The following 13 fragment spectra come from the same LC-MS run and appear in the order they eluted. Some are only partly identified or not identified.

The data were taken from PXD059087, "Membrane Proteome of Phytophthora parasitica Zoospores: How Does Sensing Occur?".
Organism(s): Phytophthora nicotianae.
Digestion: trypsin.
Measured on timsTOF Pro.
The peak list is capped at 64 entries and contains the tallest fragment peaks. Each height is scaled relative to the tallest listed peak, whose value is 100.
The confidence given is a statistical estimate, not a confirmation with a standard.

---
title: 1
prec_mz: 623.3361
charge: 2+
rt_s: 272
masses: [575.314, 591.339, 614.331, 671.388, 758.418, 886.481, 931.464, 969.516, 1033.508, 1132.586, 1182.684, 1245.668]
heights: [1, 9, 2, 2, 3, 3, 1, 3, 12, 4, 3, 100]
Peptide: LVM[+15.9949]QSAERPAK 99%
Modifications: oxidation on M3
Calculated monoisotopic mass: 1244.6547 Da
Fragment assignments:
671.388: y6+
758.418: y7+
886.481: y8+
1033.508: y9+
1132.586: y10+
931.464: b8+
969.516: y9-CH4SO+
591.339: prec-CH4SO++
614.331: prec-H2O++
1245.668: prec+

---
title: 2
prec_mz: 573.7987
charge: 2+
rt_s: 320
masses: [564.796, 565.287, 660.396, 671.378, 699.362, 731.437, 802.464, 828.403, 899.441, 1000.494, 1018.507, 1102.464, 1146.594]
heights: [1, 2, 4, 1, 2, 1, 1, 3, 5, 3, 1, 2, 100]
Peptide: RLWNEEATK 90%
Modifications: none
Calculated monoisotopic mass: 1145.5829 Da
Fragment assignments:
699.362: b5+
828.403: b6+
899.441: b7+
1000.494: b8+
564.796: prec-H2O++
565.287: prec-NH3++
1146.594: prec+

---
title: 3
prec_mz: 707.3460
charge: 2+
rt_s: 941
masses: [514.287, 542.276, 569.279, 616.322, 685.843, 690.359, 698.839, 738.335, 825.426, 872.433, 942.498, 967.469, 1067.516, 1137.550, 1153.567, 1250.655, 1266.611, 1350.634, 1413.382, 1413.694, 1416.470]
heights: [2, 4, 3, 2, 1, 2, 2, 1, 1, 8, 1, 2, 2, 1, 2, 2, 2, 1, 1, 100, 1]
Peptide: YLAGHPDVNWNK 90%
Modifications: none
Calculated monoisotopic mass: 1412.6837 Da
From protein: Uncharacterized protein (L914_12134, W2N2Q7)
Fragment assignments:
872.433: y7+
1137.550: y10+
569.279: y10++
542.276: b5+
967.469: b9+
698.839: prec-NH3++
1413.694: prec+

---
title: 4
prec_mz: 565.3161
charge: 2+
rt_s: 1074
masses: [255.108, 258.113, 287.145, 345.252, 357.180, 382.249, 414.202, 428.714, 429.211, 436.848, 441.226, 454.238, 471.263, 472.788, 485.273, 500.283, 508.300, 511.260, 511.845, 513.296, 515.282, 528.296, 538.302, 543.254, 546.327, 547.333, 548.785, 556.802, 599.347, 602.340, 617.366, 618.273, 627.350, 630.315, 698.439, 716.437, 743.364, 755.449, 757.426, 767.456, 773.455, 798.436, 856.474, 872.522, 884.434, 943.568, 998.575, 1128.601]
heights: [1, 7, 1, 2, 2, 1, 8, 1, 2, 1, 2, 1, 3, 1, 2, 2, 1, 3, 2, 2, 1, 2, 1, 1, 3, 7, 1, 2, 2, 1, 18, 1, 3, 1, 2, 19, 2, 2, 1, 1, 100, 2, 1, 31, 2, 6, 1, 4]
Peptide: DAAVGVASNVVK 99%
Modifications: none
Calculated monoisotopic mass: 1128.6139 Da
Fragment assignments:
345.252: y3+
546.327: y5+
617.366: y6+
716.437: y7+
773.455: y8+
872.522: y9+
943.568: y10+
258.113: b3+
357.180: b4+
414.202: b5+
599.347: y6-H2O+
755.449: y8-H2O+
556.802: prec-NH3++

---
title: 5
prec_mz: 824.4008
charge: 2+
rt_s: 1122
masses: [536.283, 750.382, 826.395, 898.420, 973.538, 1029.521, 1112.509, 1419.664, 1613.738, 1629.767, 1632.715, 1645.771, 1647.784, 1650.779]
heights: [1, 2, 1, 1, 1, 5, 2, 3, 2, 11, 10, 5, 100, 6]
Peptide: EVGHIDVSMYNGAQK 60%
Fragment assignments:
898.420: y8+
1112.509: y10+
1419.664: y13+
536.283: b5+
750.382: b7+
1647.784: prec+

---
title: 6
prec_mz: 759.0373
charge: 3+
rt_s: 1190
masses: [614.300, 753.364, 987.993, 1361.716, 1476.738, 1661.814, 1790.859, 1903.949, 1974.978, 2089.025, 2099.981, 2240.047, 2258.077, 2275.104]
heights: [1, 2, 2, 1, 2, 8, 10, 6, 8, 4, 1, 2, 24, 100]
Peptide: WNALEGQDREQQEVVSATSK 90%
Modifications: none
Calculated monoisotopic mass: 2274.0877 Da
Fragment assignments:
1361.716: y12+
1476.738: y13+
1661.814: y15+
1790.859: y16+
1903.949: y17+
1974.978: y18+
987.993: y18++
2089.025: y19+
614.300: b5+
753.364: prec-NH3+++
2275.104: prec+

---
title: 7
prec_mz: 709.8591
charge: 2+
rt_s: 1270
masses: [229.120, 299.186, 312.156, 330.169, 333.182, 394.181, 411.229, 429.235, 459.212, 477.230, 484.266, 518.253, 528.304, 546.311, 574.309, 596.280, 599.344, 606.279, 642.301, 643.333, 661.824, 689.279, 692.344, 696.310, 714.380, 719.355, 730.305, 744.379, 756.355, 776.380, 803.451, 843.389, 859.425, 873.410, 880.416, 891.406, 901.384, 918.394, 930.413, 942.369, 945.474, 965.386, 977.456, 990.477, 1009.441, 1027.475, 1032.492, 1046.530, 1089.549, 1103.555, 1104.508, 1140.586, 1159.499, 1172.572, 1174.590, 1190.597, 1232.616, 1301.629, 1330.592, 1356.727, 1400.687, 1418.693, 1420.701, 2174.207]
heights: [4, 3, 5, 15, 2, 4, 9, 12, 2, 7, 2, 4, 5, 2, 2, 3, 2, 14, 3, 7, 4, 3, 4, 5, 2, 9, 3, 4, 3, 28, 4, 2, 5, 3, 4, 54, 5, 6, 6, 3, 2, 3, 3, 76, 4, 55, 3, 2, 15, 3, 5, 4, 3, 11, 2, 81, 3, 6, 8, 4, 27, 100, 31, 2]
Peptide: DISLVDDSNAEIK 99%
Modifications: none
Calculated monoisotopic mass: 1417.6937 Da
Fragment assignments:
574.309: y5+
776.380: y7+
891.406: y8+
990.477: y9+
1103.555: y10+
1190.597: y11+
229.120: b2+
429.235: b4+
528.304: b5+
643.333: b6+
1159.499: b11+
873.410: y8-H2O+
1172.572: y11-H2O+
411.229: b4-H2O+

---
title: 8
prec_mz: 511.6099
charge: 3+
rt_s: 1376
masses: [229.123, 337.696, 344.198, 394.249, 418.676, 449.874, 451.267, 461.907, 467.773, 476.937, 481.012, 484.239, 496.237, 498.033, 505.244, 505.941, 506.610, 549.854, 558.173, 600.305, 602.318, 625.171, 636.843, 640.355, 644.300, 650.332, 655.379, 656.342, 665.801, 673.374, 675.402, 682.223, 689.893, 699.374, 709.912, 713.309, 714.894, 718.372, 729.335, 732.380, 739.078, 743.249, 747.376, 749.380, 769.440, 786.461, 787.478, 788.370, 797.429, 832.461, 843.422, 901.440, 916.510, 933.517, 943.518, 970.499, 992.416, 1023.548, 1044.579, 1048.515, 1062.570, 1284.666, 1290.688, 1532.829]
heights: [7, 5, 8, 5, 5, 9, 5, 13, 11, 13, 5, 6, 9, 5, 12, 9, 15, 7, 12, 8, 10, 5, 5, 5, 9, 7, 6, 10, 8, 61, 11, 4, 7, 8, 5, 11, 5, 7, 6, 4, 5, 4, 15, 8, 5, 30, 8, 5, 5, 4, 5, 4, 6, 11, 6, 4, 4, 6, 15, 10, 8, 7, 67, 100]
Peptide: NKDLEFIWRPSK 90%
Modifications: none
Calculated monoisotopic mass: 1531.8147 Da
Fragment assignments:
673.374: y5+
786.461: y6+
933.517: y7+
1062.570: y8+
1290.688: y10+
600.305: b5+
747.376: b6+
655.379: y5-H2O+
656.342: y5-NH3+
769.440: y6-NH3+
916.510: y7-NH3+
1044.579: y8-H2O+
636.843: y10-H2O++
843.422: b7-NH3+
505.941: prec-NH3+++
1532.829: prec+

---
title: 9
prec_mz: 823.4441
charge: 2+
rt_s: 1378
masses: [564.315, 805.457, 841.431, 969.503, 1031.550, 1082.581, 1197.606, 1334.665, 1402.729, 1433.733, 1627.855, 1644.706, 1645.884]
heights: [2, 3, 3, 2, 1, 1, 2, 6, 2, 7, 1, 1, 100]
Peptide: IVVHDLQPEIEEPK 99%
Modifications: none
Calculated monoisotopic mass: 1644.8723 Da
Fragment assignments:
841.431: y7+
969.503: y8+
1082.581: y9+
1197.606: y10+
1334.665: y11+
1433.733: y12+
564.315: b5+
805.457: b7+
1031.550: b9+
1402.729: b12+
1645.884: prec+

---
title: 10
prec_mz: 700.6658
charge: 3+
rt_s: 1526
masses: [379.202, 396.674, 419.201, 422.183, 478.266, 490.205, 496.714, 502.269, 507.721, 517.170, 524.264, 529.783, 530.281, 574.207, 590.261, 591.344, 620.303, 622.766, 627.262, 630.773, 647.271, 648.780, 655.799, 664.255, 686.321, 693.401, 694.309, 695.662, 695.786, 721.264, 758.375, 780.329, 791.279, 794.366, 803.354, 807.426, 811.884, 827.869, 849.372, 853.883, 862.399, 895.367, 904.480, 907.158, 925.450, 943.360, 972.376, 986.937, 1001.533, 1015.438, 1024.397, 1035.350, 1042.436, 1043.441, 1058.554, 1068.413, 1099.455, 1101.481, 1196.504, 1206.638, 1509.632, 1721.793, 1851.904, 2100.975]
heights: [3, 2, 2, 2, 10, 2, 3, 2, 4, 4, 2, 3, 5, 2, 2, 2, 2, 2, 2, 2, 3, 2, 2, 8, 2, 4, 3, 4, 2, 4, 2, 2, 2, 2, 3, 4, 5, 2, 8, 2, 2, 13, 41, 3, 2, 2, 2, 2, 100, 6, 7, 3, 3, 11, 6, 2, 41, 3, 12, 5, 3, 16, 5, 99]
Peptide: SYKPGSC[+57.0215]DFGPPDTLPAYK 99%
Modifications: carbamidomethylation on C7
Calculated monoisotopic mass: 2098.9670 Da
Fragment assignments:
478.266: y4+
591.344: y5+
807.426: y7+
904.480: y8+
1001.533: y9+
1058.554: y10+
529.783: y10++
1721.793: y16+
925.450: y17++
379.202: b3+
620.303: b6+
780.329: b7+
895.367: b8+
1042.436: b9+
1099.455: b10+
1196.504: b11+
647.271: b12++
1509.632: b14+
695.786: b13-H2O++
803.354: b15-NH3++
517.170: int PGSC[+57.0215]D

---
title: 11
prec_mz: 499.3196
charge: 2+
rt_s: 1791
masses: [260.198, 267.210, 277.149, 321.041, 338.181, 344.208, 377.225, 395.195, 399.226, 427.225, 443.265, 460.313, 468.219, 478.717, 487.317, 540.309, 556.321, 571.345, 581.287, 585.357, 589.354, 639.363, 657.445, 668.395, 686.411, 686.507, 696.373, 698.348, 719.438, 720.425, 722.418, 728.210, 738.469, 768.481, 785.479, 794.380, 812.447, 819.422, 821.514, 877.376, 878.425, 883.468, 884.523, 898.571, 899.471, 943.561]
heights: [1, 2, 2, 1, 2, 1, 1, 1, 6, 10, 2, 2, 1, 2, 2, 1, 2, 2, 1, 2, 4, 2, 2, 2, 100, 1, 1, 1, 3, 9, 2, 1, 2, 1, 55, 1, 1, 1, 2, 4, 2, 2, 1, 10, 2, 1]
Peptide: VLVPESILK 99%
Modifications: none
Calculated monoisotopic mass: 996.6219 Da
Fragment assignments:
260.198: y2+
460.313: y4+
589.354: y5+
686.411: y6+
785.479: y7+
898.571: y8+
571.345: y5-H2O+
668.395: y6-H2O+
720.425: b7-H2O+

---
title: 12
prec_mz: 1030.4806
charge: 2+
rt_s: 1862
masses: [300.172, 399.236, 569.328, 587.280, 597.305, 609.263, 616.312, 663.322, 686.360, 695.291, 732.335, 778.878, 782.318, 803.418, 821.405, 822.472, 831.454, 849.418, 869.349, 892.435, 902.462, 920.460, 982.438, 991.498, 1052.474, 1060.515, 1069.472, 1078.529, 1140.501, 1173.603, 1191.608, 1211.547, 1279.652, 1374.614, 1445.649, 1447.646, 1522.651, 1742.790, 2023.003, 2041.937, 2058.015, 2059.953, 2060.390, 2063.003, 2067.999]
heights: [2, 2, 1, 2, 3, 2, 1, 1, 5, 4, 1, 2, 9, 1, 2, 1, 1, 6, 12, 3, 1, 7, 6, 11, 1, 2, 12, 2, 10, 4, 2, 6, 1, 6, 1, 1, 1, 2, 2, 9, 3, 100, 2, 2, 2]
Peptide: LWVSEAYAASLSSSDDSGSK 99%
Modifications: none
Calculated monoisotopic mass: 2058.9382 Da
Fragment assignments:
695.291: y7+
782.318: y8+
869.349: y9+
982.438: y10+
1069.472: y11+
1140.501: y12+
1211.547: y13+
1374.614: y14+
1445.649: y15+
300.172: b2+
399.236: b3+
686.360: b6+
849.418: b7+
920.460: b8+
991.498: b9+
1078.529: b10+
1191.608: b11+
1742.790: y18-H2O+
597.305: b5-H2O+
902.462: b8-H2O+
1060.515: b10-H2O+
1173.603: b11-H2O+
2059.953: prec+

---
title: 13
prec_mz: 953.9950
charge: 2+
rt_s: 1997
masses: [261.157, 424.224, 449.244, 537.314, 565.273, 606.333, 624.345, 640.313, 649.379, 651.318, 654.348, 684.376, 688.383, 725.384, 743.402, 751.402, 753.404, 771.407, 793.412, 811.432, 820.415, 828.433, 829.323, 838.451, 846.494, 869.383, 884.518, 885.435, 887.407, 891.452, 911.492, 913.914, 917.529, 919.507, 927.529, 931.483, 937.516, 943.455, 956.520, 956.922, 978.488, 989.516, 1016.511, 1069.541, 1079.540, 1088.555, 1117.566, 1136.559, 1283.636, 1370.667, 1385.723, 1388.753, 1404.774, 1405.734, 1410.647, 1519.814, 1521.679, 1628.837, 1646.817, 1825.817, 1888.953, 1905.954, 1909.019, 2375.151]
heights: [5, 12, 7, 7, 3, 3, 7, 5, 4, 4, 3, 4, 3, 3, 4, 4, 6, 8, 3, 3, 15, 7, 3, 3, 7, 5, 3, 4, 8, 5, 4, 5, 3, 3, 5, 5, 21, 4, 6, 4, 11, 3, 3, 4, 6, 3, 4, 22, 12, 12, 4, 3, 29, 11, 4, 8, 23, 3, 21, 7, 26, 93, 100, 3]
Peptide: IFYLSFGTSAGNTVSGGTK 90%
Modifications: none
Calculated monoisotopic mass: 1905.9472 Da
Fragment assignments:
449.244: y5+
820.415: y9+
891.452: y10+
978.488: y11+
1079.540: y12+
1136.559: y13+
1283.636: y14+
1370.667: y15+
1646.817: y17+
261.157: b2+
424.224: b3+
537.314: b4+
624.345: b5+
771.407: b6+
828.433: b7+
1016.511: b9+
606.333: b5-H2O+
753.404: b6-H2O+
1069.541: b10-H2O+